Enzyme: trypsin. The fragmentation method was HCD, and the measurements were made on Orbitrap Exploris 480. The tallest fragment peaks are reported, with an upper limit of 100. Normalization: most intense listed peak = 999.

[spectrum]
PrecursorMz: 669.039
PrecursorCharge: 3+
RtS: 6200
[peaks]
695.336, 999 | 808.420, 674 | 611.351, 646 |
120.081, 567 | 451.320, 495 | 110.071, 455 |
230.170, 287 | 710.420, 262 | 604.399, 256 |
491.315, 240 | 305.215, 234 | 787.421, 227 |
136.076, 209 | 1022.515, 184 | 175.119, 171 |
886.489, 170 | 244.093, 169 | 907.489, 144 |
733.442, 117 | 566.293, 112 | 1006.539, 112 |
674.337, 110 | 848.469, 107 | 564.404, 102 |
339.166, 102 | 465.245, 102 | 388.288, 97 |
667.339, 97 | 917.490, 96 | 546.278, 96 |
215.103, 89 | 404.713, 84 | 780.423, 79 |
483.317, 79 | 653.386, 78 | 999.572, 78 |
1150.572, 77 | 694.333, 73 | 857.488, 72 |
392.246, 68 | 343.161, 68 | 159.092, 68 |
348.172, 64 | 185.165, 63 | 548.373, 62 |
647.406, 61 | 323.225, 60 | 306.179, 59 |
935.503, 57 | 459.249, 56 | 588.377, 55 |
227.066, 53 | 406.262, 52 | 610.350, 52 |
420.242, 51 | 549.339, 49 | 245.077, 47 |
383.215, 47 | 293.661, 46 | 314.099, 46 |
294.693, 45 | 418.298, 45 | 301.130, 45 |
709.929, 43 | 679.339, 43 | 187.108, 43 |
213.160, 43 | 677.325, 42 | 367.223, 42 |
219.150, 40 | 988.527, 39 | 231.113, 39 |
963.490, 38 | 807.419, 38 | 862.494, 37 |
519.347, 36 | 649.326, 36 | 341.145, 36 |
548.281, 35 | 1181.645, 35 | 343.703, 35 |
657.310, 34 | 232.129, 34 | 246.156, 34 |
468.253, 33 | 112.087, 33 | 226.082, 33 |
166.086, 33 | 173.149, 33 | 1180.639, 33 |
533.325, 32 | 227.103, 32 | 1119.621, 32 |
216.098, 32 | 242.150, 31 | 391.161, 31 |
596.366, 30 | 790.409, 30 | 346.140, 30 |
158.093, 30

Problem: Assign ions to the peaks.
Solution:
Imm-H	110.071
Imm-R-NH3	112.087
Imm-Y	136.076
y1-NH3	158.093
y1	175.119
y2	246.156
whole tag	305.215
y3	383.215
b1	392.246
b2	491.315
y4	546.278
b3	604.399
y5-NH3	657.310
y5	674.337
b4	733.442
y6	787.421
b5	848.469
y7	886.489
b14-NH3 2+	907.489
b6-H2O	917.490
b6	935.503
b7-H2O	988.527
y8	999.572
b7	1006.539
b8	1119.621

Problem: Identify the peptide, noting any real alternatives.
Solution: (tmtpro)-SVLEDSALVLQYHAR - confident
Likely co-fragmented peptide: (tmtpro)-C(cam)TEIVDQFVC(cam)K(tmtpro) [z=3] - y1 451.320, b2 566.293, y2 611.351, b3 695.336, y3 710.420, b4 808.420, y4 857.488, b6 1022.515, b7 1150.572